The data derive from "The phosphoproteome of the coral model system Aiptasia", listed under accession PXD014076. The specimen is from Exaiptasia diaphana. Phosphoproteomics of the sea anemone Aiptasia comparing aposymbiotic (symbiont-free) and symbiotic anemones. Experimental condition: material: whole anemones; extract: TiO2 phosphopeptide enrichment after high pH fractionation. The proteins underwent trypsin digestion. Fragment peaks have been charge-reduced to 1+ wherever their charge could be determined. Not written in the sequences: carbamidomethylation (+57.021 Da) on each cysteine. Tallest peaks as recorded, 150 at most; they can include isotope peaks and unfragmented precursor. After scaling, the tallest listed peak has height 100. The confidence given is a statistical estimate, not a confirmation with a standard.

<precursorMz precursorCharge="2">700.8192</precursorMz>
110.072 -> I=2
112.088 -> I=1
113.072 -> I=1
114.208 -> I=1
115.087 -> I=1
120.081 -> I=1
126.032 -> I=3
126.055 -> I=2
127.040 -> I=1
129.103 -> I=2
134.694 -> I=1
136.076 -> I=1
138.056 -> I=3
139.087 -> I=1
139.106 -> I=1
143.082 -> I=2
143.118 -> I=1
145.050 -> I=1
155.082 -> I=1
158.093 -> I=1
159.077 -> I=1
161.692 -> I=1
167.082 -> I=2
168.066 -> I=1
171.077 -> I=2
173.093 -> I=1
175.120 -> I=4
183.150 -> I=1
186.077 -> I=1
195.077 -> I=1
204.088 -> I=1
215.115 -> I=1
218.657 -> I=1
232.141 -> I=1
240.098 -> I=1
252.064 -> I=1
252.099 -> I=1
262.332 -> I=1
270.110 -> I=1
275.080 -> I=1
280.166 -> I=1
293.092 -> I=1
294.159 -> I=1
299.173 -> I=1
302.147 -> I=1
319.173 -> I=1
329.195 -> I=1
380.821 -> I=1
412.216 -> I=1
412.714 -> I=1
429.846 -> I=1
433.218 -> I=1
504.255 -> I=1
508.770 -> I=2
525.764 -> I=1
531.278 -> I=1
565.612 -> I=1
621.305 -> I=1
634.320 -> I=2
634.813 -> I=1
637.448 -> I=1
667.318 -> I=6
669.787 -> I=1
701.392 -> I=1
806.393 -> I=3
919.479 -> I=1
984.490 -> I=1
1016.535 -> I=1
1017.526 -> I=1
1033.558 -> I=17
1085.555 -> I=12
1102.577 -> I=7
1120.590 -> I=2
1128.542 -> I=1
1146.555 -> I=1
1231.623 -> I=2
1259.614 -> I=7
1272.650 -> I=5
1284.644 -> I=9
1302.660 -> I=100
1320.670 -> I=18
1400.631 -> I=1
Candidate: AES[+79.9663]PIRYANSGR
Estimated probability: 0.90
PTMs: phosphorylation on S3
Matched intensity: 22%
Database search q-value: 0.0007
Protein match: C2H2-type domain-containing protein (A0A913XY07)
Measured neutral mass: 1399.624 Da
Residues the ladder does not order: A1-S3, P4-I5
Assignments:
- imm(R-17), 112.088
- imm(Y), 136.076
- y1-17, 158.093
- a2, 173.093
- y1, 175.120
- y2-17, 215.115
- y2, 232.141
- b3-98, 270.110
- y3-17, 302.147
- y3, 319.173
- y7^2, 412.216
- y7^2 isotope, 412.714
- y4, 433.218
- y5, 504.255
- y9-17^2, 508.770
- y6, 667.318
- y7-17, 806.393
- y8-17, 919.479
- b9-98, 984.490
- y9-17, 1016.535
- y9, 1033.558
- y10-98, 1102.577
- b11-98, 1128.542
- y11-98, 1231.623
- parent, 1400.631